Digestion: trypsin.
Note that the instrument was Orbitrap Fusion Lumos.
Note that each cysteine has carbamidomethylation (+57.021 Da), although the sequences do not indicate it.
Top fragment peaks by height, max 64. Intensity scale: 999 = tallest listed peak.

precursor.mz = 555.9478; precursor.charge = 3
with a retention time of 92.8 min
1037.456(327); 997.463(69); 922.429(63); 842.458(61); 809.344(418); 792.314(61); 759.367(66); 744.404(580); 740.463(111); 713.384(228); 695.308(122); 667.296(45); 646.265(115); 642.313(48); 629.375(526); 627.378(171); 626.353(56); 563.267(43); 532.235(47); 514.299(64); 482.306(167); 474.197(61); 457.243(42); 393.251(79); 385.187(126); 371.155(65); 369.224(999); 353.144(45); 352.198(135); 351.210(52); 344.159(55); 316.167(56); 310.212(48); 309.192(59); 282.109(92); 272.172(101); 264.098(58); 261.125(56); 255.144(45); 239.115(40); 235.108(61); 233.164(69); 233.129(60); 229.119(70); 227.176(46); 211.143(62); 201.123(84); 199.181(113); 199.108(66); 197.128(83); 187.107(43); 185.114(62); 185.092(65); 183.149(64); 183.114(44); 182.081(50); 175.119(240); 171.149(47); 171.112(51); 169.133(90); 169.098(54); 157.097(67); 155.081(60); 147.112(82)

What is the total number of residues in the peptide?
Length: 14 residues.

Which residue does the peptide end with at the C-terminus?
The residue is arginine (R).

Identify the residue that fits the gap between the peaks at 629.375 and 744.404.
The residue matching the gap of 115.029 is aspartate (D), residue mass 115.027.

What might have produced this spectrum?
YPAFSENIDFIPPR [0.99]

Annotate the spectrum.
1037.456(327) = b9+; 997.463(69) = none; 922.429(63) = b8+; 842.458(61) = none; 809.344(418) = b7+; 792.314(61) = b7-NH3+; 759.367(66) = none; 744.404(580) = y6+; 740.463(111) = none; 713.384(228) = none; 695.308(122) = b6+; 667.296(45) = none; 646.265(115) = none; 642.313(48) = none; 629.375(526) = y5+; 627.378(171) = none; 626.353(56) = none; 563.267(43) = none; 532.235(47) = none; 514.299(64) = none; 482.306(167) = y4+; 474.197(61) = none; 457.243(42) = none; 393.251(79) = none; 385.187(126) = none; 371.155(65) = none; 369.224(999) = y3+; 353.144(45) = none; 352.198(135) = y3-NH3+; 351.210(52) = none; 344.159(55) = none; 316.167(56) = PAF internal; 310.212(48) = none; 309.192(59) = none; 282.109(92) = none; 272.172(101) = y2+; 264.098(58) = none; 261.125(56) = b2+; 255.144(45) = y2-NH3+; 239.115(40) = none; 235.108(61) = FS internal; 233.164(69) = none; 233.129(60) = a2+; 229.119(70) = ID internal; 227.176(46) = none; 211.143(62) = IP internal; 201.123(84) = ID-CO internal; 199.181(113) = none; 199.108(66) = none; 197.128(83) = none; 187.107(43) = none; 185.114(62) = y3++; 185.092(65) = none; 183.149(64) = IP-CO internal; 183.114(44) = none; 182.081(50) = none; 175.119(240) = y1+; 171.149(47) = none; 171.112(51) = none; 169.133(90) = none; 169.098(54) = PA internal; 157.097(67) = none; 155.081(60) = none; 147.112(82) = none

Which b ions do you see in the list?
b2, b6, b7, b8 and b9.

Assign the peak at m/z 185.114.
For m/z 185.114, the assignment is y3++: the last 3 residues (PPR), charge 2+.

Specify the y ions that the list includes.
y1, y2, y3, y4, y5 and y6.

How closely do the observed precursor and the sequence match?
+1.0 ppm, based on a calculated m/z of 555.9472.